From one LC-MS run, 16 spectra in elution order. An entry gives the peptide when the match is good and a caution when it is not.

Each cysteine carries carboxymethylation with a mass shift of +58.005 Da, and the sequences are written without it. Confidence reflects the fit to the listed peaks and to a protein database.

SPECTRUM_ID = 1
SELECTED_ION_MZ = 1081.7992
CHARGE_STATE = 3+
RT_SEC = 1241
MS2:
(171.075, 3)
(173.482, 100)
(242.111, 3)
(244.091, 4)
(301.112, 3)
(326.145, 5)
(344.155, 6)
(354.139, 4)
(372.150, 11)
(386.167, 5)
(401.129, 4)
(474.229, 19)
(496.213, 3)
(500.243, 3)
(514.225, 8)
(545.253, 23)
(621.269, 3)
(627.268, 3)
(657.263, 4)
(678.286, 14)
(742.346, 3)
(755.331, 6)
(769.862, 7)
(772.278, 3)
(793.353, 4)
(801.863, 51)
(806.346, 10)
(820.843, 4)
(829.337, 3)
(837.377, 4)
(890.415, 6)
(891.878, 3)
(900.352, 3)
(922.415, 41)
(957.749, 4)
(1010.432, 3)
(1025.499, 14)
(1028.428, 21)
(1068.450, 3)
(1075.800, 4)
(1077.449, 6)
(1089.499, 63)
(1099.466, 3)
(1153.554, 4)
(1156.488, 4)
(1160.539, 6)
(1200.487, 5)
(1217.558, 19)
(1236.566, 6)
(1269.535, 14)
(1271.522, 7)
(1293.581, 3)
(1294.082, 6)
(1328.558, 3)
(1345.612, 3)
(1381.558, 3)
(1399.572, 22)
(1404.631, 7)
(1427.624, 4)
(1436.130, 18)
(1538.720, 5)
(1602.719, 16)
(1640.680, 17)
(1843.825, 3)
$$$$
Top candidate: no reliable match

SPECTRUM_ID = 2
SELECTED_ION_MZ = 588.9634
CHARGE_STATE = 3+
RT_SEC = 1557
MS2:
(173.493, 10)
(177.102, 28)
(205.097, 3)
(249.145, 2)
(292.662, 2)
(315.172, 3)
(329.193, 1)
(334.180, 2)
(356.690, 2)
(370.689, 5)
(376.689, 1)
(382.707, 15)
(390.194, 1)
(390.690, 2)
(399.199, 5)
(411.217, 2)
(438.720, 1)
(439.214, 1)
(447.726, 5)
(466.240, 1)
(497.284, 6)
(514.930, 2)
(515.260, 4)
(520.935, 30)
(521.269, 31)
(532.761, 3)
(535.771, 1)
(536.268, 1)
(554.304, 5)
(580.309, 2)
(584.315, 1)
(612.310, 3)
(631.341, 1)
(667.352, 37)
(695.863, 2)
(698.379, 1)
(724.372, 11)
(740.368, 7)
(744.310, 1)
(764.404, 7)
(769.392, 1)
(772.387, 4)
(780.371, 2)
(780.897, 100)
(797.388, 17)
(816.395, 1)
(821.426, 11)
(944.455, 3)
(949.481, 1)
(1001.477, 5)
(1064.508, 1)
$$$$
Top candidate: none found

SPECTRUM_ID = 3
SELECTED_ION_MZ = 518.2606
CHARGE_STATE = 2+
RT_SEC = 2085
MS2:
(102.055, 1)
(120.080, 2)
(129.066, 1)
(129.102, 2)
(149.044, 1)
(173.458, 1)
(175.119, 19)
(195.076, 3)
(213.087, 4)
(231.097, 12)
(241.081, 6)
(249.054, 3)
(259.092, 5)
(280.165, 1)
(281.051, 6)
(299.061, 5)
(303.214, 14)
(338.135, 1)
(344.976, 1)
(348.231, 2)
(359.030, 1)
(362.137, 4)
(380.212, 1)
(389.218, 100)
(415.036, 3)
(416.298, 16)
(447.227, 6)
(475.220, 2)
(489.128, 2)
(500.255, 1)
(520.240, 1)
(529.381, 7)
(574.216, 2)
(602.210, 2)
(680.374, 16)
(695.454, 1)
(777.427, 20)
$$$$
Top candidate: EETEMLKR
Match probability: 0.55
Ion assignments:
a1 102.055
y1 175.119
a2 231.097
b2-H2O 241.081
b2 259.092
y2 303.214
internal TEM 362.137
y6-H2O++ 380.212
y6++ 389.218
y3 416.298
internal TEML 475.220
b5-H2O 602.210
y6 777.427

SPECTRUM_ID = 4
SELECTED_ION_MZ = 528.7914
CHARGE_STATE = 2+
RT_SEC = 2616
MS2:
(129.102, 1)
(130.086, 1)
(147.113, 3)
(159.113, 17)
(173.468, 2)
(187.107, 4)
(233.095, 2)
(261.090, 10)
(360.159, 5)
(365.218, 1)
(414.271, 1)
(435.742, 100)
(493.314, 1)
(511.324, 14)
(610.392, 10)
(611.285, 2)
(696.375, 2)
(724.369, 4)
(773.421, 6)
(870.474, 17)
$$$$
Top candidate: unassigned

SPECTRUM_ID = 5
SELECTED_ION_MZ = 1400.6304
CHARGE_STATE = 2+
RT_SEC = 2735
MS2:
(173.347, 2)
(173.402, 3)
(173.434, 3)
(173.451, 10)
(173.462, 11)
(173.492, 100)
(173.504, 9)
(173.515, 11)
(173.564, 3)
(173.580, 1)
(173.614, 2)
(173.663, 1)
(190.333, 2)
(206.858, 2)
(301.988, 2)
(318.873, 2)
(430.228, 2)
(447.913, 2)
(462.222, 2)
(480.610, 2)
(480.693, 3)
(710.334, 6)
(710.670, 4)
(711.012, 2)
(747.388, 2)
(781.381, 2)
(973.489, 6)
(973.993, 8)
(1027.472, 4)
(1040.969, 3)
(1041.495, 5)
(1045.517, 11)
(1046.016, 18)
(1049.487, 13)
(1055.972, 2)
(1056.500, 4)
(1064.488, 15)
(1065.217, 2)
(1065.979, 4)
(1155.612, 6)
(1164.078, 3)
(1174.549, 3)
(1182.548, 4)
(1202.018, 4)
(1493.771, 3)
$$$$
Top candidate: none found

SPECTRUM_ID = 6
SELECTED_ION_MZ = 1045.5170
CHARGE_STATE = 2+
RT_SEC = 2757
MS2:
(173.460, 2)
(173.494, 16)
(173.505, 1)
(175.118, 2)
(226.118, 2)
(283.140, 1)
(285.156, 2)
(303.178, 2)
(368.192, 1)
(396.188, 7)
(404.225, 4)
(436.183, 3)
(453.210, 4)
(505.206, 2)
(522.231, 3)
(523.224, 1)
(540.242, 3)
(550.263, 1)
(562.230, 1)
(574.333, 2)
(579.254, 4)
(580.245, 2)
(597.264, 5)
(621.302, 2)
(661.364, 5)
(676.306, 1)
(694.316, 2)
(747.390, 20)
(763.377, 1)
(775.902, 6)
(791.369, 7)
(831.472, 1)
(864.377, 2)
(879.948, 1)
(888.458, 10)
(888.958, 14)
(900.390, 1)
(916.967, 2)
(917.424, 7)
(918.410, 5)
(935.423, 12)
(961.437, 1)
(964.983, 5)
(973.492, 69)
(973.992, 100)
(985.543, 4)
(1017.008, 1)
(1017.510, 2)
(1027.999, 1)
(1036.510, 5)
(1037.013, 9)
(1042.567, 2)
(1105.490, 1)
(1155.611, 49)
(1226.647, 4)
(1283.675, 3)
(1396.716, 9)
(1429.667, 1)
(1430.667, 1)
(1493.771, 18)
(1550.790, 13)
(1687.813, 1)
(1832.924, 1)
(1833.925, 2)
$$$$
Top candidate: none found

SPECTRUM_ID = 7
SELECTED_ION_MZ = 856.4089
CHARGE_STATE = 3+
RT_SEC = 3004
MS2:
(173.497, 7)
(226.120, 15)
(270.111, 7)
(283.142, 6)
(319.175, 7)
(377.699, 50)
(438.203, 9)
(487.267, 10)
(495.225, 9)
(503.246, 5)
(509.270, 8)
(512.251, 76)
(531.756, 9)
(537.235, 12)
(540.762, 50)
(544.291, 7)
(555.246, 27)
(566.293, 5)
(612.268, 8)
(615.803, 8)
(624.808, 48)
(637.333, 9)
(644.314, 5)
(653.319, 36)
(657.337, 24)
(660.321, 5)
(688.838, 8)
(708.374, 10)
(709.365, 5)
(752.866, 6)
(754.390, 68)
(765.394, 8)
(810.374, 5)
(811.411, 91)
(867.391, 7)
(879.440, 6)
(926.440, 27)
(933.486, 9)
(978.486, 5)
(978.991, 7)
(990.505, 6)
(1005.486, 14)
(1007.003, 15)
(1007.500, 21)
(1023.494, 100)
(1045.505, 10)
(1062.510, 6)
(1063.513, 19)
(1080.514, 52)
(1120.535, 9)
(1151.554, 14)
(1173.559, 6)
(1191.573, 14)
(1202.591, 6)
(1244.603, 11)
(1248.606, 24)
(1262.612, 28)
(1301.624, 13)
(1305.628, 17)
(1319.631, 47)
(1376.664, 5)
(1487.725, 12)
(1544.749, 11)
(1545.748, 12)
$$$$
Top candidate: unknown

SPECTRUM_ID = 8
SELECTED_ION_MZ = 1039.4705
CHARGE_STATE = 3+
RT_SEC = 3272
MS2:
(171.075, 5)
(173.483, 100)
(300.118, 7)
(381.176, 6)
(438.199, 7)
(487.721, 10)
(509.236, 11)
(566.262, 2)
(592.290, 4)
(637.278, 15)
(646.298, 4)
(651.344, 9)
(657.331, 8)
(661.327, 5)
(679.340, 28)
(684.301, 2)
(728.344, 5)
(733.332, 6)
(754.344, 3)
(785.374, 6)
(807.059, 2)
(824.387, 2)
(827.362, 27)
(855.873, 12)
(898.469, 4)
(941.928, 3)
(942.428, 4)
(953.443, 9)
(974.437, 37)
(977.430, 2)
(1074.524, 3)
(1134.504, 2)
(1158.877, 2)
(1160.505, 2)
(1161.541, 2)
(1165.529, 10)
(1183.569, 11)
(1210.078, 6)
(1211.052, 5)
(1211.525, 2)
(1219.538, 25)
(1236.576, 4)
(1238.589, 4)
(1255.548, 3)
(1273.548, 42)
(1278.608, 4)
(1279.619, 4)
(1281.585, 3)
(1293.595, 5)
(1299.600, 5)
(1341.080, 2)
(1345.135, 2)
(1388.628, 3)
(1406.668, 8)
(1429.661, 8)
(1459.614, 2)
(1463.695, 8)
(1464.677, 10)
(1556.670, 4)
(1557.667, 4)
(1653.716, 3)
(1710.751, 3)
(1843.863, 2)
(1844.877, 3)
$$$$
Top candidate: none found

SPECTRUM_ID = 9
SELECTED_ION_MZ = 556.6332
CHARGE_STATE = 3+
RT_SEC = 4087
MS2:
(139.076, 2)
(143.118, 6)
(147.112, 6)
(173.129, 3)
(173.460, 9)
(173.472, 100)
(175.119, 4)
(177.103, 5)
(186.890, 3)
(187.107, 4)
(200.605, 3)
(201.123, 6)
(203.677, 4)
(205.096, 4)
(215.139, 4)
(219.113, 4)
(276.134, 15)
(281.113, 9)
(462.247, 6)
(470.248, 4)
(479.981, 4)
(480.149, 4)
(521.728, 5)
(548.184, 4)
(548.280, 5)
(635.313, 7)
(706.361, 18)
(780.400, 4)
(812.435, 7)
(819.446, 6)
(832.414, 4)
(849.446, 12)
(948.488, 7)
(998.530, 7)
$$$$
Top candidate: no reliable match

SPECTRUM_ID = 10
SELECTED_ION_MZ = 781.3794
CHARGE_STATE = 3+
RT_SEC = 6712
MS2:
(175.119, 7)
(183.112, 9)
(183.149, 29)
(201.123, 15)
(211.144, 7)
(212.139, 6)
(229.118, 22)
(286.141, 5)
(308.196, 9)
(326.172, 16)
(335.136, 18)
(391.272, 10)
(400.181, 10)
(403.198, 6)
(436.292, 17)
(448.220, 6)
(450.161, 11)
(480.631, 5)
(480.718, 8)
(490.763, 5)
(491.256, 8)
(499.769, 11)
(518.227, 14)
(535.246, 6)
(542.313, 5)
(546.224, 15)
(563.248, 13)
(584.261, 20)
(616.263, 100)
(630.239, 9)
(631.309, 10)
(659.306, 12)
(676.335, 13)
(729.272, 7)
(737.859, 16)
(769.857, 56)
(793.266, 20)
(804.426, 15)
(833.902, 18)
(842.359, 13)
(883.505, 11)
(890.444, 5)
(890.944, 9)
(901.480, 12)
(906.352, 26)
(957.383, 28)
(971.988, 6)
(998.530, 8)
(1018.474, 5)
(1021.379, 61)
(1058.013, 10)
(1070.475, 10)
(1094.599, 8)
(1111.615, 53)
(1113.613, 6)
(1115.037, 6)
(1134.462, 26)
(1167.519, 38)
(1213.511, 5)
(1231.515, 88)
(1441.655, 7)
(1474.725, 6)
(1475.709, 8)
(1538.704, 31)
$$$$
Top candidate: no confident match

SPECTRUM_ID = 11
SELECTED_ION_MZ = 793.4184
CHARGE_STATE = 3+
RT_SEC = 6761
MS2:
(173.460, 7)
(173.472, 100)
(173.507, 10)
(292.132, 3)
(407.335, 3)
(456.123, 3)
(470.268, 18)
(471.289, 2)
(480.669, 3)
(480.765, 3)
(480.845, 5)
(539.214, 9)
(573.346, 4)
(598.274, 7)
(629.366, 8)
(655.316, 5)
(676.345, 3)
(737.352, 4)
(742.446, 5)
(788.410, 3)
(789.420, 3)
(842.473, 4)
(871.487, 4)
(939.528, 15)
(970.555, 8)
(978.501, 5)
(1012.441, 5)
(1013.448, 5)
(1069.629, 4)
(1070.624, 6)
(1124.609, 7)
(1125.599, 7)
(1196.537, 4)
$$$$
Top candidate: no reliable match

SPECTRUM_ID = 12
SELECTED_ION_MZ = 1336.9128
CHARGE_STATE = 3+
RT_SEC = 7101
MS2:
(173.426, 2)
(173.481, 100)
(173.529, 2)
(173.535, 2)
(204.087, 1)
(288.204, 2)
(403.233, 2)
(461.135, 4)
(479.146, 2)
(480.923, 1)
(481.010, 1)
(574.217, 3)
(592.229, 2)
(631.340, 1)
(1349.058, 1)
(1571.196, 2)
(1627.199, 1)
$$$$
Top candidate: unassigned

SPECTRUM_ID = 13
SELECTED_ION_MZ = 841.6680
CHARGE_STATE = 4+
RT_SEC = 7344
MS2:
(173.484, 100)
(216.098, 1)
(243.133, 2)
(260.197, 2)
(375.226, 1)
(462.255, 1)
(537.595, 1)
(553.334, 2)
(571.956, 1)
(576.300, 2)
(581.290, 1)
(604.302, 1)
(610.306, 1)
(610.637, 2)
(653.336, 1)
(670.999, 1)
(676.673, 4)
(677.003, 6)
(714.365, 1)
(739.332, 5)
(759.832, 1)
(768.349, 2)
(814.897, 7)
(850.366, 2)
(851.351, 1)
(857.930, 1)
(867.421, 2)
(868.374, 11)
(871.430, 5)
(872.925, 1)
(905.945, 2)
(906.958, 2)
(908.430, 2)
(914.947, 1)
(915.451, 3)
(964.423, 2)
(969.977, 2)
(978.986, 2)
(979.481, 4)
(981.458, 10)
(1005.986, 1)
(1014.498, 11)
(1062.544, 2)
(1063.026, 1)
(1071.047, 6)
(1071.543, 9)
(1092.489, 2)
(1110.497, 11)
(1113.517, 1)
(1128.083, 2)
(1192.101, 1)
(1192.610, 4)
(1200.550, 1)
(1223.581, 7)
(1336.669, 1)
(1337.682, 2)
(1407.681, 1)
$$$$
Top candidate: not identified

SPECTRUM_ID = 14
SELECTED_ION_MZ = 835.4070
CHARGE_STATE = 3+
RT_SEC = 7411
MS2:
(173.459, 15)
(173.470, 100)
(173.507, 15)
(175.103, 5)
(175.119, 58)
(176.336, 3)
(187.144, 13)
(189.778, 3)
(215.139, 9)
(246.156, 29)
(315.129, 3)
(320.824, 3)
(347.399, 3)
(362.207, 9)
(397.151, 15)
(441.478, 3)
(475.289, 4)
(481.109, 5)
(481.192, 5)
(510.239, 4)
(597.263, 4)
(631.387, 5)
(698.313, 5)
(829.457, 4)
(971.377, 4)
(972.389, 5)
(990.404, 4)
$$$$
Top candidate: no confident match

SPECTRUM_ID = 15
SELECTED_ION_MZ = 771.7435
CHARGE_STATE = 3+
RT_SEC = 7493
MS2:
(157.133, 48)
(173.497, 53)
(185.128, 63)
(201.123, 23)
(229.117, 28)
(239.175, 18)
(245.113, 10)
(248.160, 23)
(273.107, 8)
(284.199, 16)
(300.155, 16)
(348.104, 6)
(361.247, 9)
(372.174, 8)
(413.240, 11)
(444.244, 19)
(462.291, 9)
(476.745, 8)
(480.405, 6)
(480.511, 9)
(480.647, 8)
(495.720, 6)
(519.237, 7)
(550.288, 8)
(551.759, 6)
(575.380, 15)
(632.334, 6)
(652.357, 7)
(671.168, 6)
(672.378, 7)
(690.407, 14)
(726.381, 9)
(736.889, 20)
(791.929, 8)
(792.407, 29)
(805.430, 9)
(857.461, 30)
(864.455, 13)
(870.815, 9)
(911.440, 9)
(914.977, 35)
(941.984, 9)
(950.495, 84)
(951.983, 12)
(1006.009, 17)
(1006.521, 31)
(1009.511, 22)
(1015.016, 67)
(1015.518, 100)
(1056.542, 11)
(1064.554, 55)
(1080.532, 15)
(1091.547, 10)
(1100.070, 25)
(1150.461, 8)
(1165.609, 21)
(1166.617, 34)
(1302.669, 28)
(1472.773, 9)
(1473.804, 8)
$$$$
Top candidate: none found
Some peaks fit a peptide that may have been co-isolated: LAVEADLQGLHNVFDDLTLTK [z=3] - b2 185.128, y2 248.160, b3 284.199, y3 361.247, b4 413.240, y4 462.291, y5 575.380, y6 690.407, y7 805.430, y10 1165.609, y11 1302.669, y13 1472.773

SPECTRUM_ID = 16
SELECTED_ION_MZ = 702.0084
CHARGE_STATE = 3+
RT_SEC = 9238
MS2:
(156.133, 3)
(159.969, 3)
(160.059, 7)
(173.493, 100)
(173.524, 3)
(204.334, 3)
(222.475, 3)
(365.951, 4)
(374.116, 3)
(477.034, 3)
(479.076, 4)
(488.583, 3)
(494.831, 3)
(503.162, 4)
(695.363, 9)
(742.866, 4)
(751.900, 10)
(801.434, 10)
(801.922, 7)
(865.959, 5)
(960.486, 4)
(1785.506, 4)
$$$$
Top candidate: no reliable match

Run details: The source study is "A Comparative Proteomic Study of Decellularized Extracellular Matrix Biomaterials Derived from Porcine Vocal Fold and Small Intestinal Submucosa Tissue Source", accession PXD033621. organism=Sus scrofa. Recorded for this sample: material: small intestinal submucosa; treatment: decellularized (commercial). Digestion enzyme: trypsin. MS used: Orbitrap Fusion.